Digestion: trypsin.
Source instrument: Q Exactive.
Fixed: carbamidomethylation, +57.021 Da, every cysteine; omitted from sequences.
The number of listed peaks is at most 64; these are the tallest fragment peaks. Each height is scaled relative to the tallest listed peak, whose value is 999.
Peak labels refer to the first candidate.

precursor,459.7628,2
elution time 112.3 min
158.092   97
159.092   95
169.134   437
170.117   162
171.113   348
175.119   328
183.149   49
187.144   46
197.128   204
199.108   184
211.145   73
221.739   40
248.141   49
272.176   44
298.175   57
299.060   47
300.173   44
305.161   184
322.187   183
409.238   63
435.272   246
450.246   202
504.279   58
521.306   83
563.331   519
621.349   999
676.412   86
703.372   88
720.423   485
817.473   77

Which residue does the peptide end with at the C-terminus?
Arginine (R).

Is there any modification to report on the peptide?
Nope.

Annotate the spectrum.
175.119 -> y1 +R, 322.187 -> y2 +F, 435.272 -> y3 +L, 621.349 -> y4 +W, 720.423 -> y5 +V, 817.473 -> y6 +P, 409.238 -> y6 2+, 199.108 -> b2 +TP, 298.175 -> b3 +V, 158.092 -> y1-NH3, 305.161 -> y2-NH3, 171.113 -> a2, 169.134 -> internal PV-CO, 197.128 -> internal PV, 272.176 -> internal WL-CO, 300.173 -> internal WL, 159.092 -> imm W

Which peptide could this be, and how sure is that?
TPVWLFR (99%)

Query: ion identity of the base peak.
For m/z 621.349, the assignment is y4: the last 4 residues (WLFR), charge 1+.

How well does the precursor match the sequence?
The theoretical value, m/z 459.7634, yields a relative error of -1.4 ppm.

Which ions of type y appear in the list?
y1, y2, y3, y4, y5 and y6.